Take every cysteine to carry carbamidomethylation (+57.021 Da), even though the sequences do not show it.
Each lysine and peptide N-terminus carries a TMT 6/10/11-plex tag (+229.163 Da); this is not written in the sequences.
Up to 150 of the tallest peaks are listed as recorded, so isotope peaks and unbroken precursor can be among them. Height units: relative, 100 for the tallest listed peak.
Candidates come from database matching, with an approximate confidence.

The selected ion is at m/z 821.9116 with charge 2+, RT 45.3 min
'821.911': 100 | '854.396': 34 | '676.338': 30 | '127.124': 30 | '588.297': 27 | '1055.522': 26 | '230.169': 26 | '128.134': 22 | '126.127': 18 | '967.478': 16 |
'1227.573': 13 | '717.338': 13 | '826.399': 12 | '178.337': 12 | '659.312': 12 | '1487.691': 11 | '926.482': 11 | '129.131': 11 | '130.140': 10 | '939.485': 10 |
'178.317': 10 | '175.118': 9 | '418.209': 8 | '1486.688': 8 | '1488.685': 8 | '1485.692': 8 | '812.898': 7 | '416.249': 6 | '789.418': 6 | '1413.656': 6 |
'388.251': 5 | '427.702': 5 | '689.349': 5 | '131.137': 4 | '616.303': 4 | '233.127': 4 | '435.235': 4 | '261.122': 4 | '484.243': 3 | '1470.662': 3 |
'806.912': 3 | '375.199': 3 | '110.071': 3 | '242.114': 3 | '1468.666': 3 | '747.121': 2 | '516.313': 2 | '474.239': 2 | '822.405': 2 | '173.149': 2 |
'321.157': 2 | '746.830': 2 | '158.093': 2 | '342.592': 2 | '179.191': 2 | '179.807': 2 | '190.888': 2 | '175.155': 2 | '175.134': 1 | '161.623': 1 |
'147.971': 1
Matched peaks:
Imm-H: 110.071
reporter: 126.127
reporter: 127.124
reporter: 128.134
reporter: 129.131
reporter: 130.140
reporter: 131.137
y1-NH3: 158.093
y1: 175.118
intact tag: 230.169
int. PY-CO: 233.127
int. PGS: 242.114
int. PY: 261.122
y2-NH3: 321.157
a1: 388.251
b1: 416.249
y3-NH3: 418.209
y3: 435.235
b6^2: 484.243
b3: 588.297
y6-NH3: 659.312
y6: 676.338
b4: 717.338
y7: 789.418
p-H2O^2: 812.898
p^2: 821.911
a5: 826.399
b5: 854.396
y8: 926.482
a6: 939.485
b6: 967.478
y9: 1055.522
y11: 1227.573
Possible identities:
  WGDEHIPGSPYR - almost certain, 99%
Monoisotopic mass: 1641.8102 Da | Precursor mass error: -1.0 ppm | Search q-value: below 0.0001 | Source protein: Filamin-A (FLNA, P21333) | Protein positions: 2632-2643 | Organism: Homo sapiens | Neutral mass: 1641.809 Da | Residues the ladder does not order: G2-D3, P7-S9, P10-Y11

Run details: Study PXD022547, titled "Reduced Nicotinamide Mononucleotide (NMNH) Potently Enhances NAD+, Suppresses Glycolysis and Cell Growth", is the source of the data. The sample was taken from Homo sapiens. The sample: material: cultured cells. The digesting enzyme was trypsin. The peptide ions were fragmented by HCD; the mass spectrometer was Orbitrap Fusion Lumos.